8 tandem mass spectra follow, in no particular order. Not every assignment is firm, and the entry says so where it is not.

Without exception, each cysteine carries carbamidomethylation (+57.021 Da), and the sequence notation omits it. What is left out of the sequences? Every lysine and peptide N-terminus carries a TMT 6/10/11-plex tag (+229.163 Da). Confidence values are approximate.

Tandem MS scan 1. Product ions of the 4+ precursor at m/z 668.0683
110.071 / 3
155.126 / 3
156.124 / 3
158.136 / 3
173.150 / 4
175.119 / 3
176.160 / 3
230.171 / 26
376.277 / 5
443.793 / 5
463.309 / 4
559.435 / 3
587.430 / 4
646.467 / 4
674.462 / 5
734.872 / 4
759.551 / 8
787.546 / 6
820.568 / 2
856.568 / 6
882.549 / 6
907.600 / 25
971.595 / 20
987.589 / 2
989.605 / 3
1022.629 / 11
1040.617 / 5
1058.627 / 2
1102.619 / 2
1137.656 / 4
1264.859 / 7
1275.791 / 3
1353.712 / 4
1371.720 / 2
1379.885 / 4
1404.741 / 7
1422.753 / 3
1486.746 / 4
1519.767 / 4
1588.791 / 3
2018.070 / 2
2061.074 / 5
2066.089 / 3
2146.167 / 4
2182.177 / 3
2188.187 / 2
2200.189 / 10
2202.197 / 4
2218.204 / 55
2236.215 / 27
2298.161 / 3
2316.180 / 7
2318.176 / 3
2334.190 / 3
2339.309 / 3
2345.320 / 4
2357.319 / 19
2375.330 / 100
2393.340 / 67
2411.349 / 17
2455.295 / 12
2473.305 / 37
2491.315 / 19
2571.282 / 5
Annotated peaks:
* 376.277 = y1+
* 463.309 = y2+
* 820.568 = y3+
* 907.600 = y4+
* 1022.629 = y5+
* 1137.656 = y6+
* 587.430 = b1+
* 674.462 = b2+
* 787.546 = b3+
* 856.568 = b4-H3PO4+
* 971.595 = b5-H3PO4+
* 559.435 = a1+
* 646.467 = a2+
* 759.551 = a3+
* 230.171 = cleaved tag
Putative peptide: KSLS[+79.9663]DS[+79.9663]ES[+79.9663]DDSKSK
Confidence in the match: possible
Alternatives: -

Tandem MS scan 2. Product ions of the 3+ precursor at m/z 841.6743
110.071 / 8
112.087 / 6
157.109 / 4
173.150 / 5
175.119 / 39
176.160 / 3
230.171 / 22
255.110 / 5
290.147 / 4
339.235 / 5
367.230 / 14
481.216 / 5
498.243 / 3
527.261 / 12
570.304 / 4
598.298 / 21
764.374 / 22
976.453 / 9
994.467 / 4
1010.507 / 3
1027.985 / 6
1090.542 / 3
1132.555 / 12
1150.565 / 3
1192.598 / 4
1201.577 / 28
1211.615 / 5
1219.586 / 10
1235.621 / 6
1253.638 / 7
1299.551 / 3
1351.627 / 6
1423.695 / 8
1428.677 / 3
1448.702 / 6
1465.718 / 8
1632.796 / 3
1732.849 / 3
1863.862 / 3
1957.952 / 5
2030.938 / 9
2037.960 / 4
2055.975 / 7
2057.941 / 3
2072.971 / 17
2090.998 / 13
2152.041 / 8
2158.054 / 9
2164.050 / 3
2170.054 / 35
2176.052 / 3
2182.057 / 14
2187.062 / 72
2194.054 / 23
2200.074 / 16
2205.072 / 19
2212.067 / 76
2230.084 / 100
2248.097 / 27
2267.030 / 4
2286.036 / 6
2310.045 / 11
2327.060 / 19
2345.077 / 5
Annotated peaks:
* 175.119 = y1+
* 290.147 = y2+
* 367.230 = b1+
* 527.261 = b2+
* 598.298 = b3+
* 994.467 = b7+
* 1150.565 = b8+
* 157.109 = y1-H2O+
* 764.374 = b5-H2O+
* 976.453 = b7-H2O+
* 1132.555 = b8-H2O+
* 1219.586 = b9-H3PO4+
* 1299.551 = b9-H2O+
* 339.235 = a1+
* 570.304 = a3+
* 110.071 = immonium H
* 112.087 = immonium R-NH3
* 230.171 = cleaved tag
Putative peptide: HCAPSPDRS[+79.9663]PELS[+79.9663]S[+79.9663]SRDR
Confidence in the match: unlikely
Alternatives: HCAPSPDRS[+79.9663]PELSS[+79.9663]S[+79.9663]RDR [unlikely]; HCAPSPDRS[+79.9663]PELS[+79.9663]SS[+79.9663]RDR [unlikely]
The peaks do not settle the modification site.

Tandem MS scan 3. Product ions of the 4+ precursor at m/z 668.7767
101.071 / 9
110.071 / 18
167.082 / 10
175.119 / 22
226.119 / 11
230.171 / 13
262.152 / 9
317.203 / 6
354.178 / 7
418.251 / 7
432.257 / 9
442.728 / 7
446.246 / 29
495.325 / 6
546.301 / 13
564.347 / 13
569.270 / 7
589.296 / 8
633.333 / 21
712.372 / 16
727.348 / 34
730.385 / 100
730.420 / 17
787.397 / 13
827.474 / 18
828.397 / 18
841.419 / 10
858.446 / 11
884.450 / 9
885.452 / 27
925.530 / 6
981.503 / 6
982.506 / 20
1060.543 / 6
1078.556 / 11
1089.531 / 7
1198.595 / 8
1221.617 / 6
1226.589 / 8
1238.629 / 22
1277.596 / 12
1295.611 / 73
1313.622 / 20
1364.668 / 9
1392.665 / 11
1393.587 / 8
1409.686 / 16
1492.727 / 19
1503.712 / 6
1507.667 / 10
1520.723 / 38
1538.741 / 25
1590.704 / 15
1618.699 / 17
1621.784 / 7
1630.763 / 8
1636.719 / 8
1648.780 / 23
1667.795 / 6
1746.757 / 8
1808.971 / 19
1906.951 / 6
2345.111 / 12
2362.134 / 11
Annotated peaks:
* 175.119 = y1+
* 432.257 = y4+
* 546.301 = y5+
* 633.333 = y6+
* 730.385 = y7+
* 858.446 = y8+
* 317.203 = b1+
* 446.246 = b2+
* 712.372 = y7-H2O+
* 841.419 = y8-NH3+
* 727.348 = b5-H3PO4+
* 418.251 = a2+
* 354.178 = internal PQQ
* 101.071 = immonium Q
* 110.071 = immonium H
* 230.171 = cleaved tag
Putative peptide: SEPS[+79.9663]DHS[+79.9663]RHS[+79.9663]PQQPSNGSLR
Confidence in the match: probable
Alternatives: -
Order taken from the database: P3-Q12, G17-L19

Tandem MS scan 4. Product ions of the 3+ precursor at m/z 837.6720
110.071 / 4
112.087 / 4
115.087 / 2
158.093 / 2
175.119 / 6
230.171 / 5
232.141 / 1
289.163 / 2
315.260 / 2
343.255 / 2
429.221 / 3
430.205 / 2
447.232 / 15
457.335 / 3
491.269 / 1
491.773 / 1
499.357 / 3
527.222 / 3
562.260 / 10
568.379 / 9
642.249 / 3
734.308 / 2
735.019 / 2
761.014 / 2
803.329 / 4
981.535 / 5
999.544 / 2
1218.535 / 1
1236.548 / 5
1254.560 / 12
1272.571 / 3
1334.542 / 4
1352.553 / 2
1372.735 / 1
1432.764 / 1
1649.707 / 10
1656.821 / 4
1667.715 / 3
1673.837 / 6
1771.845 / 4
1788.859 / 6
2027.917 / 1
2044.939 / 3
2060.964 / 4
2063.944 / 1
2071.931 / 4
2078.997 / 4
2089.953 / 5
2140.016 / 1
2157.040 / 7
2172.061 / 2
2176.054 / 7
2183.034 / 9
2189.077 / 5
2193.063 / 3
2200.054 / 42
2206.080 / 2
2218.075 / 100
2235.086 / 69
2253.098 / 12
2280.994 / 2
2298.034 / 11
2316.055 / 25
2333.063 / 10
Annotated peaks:
* 175.119 = y1+
* 232.141 = y2+
* 447.232 = y4+
* 562.260 = y5+
* 734.308 = y7+
* 343.255 = b1+
* 499.357 = b2+
* 158.093 = y1-NH3+
* 429.221 = y4-H2O+
* 430.205 = y4-NH3+
* 803.329 = y8-H3PO4+
* 568.379 = b3-H3PO4+
* 981.535 = b7-H3PO4+
* 491.269 = b7-H3PO4++
* 315.260 = a1+
* 110.071 = immonium H
* 112.087 = immonium R-NH3
* 230.171 = cleaved tag
* 491.773 = b7-H3PO4++ iso1
Putative peptide: LRS[+79.9663]PSNDS[+79.9663]AHRS[+79.9663]GDDQSGR
Confidence in the match: probable
Alternatives: -
Order taken from the database: S3-S12, G13-D14, Q16-S17

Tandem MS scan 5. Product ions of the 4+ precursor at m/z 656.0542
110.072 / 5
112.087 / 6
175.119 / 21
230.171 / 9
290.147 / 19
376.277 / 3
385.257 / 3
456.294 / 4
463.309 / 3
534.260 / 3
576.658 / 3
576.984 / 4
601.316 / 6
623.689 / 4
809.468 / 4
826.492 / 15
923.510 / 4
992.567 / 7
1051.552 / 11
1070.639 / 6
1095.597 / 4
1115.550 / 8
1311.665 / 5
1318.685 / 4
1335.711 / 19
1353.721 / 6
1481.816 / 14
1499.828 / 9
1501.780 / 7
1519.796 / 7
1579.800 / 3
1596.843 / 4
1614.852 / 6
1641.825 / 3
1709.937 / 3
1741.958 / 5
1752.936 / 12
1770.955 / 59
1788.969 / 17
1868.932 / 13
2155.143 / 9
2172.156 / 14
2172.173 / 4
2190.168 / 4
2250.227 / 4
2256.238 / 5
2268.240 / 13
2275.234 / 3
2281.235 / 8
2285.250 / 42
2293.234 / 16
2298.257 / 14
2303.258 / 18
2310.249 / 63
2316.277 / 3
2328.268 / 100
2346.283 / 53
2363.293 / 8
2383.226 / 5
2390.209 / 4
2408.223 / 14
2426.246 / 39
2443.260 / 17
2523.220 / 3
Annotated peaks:
* 175.119 = y1+
* 385.257 = y3+
* 826.492 = y7+
* 809.468 = y7-NH3+
* 992.567 = y9-H3PO4+
* 601.316 = b5-H3PO4+
* 112.087 = immonium R-NH3
* 230.171 = cleaved tag
Putative peptide: GASSS[+79.9663]PQRRQS[+79.9663]PS[+79.9663]PSTRPIR
Confidence in the match: unlikely
Alternatives: GAS[+79.9663]SSPQRRQS[+79.9663]PS[+79.9663]PSTRPIR [unlikely]; GASS[+79.9663]SPQRRQS[+79.9663]PS[+79.9663]PSTRPIR [unlikely]
The peaks do not settle the modification site.

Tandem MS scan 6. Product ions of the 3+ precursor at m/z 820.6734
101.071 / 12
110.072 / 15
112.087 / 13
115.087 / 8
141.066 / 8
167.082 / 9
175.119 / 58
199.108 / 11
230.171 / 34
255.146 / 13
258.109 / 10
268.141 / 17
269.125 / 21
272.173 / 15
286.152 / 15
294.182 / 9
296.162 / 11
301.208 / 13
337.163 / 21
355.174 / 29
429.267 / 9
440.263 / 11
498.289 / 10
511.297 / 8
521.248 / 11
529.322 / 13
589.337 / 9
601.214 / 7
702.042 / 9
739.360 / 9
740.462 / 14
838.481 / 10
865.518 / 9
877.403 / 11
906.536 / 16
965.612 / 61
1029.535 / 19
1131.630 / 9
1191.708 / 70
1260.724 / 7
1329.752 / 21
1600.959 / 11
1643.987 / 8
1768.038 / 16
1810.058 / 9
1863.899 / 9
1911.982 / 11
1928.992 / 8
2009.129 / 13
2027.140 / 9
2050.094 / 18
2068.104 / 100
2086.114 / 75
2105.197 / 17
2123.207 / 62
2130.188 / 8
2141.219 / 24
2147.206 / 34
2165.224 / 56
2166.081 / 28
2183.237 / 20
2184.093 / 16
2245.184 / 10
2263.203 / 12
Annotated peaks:
* 175.119 = y1+
* 272.173 = y2+
* 440.263 = y4+
* 511.297 = y5+
* 965.612 = y7+
* 1191.708 = y9+
* 301.208 = b1+
* 429.267 = b2+
* 255.146 = y2-NH3+
* 1260.724 = y10-H3PO4+
* 498.289 = b3-H3PO4+
* 101.071 = immonium Q
* 112.087 = immonium R-NH3
* 230.171 = cleaved tag
Putative peptide: AQS[+79.9663]GS[+79.9663]DS[+79.9663]S[+79.9663]PEPKAPAPR
Confidence in the match: confident
Alternatives: -
Order taken from the database: S3-S8, P9-E10, P11-K12, P14-A15

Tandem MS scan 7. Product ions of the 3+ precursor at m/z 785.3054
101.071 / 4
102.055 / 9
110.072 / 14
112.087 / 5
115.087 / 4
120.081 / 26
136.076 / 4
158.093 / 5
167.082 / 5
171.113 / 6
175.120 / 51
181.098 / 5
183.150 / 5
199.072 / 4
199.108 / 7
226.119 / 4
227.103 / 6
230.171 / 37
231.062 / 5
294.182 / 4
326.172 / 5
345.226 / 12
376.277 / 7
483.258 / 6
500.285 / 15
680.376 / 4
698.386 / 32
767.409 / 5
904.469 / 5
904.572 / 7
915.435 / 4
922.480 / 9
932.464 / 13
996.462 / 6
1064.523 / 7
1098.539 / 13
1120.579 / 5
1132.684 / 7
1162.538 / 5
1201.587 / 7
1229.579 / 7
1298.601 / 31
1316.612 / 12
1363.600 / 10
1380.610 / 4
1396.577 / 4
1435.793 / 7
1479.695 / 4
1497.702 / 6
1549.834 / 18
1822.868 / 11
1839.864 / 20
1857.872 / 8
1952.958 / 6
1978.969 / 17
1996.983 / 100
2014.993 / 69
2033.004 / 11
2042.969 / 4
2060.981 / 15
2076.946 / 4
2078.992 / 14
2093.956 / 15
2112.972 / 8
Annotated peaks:
* 175.120 = y1+
* 500.285 = y4+
* 698.386 = y6+
* 158.093 = y1-NH3+
* 483.258 = y4-NH3+
* 680.376 = y6-H2O+
* 767.409 = y7-H3PO4+
* 1098.539 = y10-H3PO4+
* 112.087 = immonium R-NH3
* 120.081 = immonium F
* 230.171 = cleaved tag
Putative peptide: MS[+79.9663]CFS[+79.9663]RPSM[+15.9949]S[+79.9663]PTPLDR
Confidence in the match: possible
Alternatives: MS[+79.9663]CFS[+79.9663]RPS[+79.9663]M[+15.9949]SPTPLDR [unlikely]
The peaks do not settle the modification site.

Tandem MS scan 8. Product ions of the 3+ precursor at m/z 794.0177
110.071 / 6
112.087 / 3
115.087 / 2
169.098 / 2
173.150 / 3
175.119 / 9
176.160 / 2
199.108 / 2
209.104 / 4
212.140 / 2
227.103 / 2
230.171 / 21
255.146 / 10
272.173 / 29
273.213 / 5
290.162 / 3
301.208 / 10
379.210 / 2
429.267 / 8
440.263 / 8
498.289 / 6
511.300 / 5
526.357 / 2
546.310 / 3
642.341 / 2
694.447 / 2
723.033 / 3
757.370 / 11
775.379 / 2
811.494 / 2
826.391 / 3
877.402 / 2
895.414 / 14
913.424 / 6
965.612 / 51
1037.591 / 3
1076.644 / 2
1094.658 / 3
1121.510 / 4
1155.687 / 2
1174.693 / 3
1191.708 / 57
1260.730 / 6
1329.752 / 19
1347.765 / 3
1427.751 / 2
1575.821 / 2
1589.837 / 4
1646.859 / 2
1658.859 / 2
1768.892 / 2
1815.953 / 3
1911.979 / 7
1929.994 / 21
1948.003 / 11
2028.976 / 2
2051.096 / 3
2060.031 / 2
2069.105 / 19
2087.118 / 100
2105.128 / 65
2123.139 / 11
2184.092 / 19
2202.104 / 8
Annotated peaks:
* 175.119 = y1+
* 272.173 = y2+
* 440.263 = y4+
* 511.300 = y5+
* 965.612 = y7+
* 1094.658 = y8+
* 1191.708 = y9+
* 301.208 = b1+
* 429.267 = b2+
* 255.146 = y2-NH3+
* 1076.644 = y8-H2O+
* 1260.730 = y10-H3PO4+
* 498.289 = b3-H3PO4+
* 642.341 = b5-H3PO4+
* 757.370 = b6-H3PO4+
* 273.213 = a1+
* 526.357 = internal PKA
* 694.447 = internal PKAPA
* 112.087 = immonium R-NH3
* 230.171 = cleaved tag
Putative peptide: AQS[+79.9663]GSDS[+79.9663]S[+79.9663]PEPKAPAPR
Confidence in the match: likely
Alternatives: AQSGS[+79.9663]DS[+79.9663]S[+79.9663]PEPKAPAPR [unlikely]
The peaks do not settle the modification site.

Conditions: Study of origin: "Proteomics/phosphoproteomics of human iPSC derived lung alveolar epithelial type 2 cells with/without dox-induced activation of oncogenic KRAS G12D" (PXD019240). The biological source of the sample is Homo sapiens. Cleavage enzyme: trypsin. MS/MS acquired on Q Exactive HF-X. Note that fragments of known charge are reported as if singly charged.